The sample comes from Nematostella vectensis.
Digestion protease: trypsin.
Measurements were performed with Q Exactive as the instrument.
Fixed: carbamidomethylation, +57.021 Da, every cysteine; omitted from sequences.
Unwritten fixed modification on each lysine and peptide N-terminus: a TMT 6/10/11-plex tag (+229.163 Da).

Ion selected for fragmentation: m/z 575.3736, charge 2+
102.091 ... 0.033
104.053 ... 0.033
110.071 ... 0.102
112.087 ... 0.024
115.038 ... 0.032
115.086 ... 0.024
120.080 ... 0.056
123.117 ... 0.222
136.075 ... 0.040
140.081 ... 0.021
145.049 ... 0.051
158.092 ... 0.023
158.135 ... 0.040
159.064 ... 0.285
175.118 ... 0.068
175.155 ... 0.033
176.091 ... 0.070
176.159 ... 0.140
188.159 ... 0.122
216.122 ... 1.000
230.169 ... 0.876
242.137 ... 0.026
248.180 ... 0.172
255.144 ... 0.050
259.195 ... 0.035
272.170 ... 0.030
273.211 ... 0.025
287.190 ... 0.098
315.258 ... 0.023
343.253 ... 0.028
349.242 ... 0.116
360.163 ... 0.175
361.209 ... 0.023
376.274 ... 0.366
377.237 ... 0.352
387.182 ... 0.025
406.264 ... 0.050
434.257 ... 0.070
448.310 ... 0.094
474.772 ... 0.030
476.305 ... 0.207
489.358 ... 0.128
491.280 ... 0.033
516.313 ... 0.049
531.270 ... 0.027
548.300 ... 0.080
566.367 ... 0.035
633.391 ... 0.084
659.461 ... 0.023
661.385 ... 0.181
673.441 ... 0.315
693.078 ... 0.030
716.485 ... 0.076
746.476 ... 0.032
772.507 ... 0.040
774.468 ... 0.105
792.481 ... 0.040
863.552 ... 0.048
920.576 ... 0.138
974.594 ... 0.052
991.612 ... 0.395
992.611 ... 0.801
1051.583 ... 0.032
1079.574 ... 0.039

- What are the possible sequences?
  FGGLGIK (probable, 85%) / FGGGLIK (unlikely, 5%)
The peaks leave doubt about the order of one residue pair.

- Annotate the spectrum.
  230.169  intact tag
376.274  y1
377.237  b1
661.385  b5
489.358  y2
349.242  a1
774.468  b6
633.391  a5
716.485  y5
434.257  b2
120.080  imm. F
406.264  a2
566.367  parent-H2O²⁺
491.280  b3
746.476  a6
659.461  y4

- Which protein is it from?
  Fibrillar collagen NC1 domain-containing protein (NEMVEDRAFT_v1g240903, A7RV65), residues 1047 to 1053.

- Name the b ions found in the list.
  b1, b2, b3, b5 and b6.

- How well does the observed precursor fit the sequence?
  By calculation the m/z is 575.3734, which means an error of +0.3 ppm.

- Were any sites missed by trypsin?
  It has none.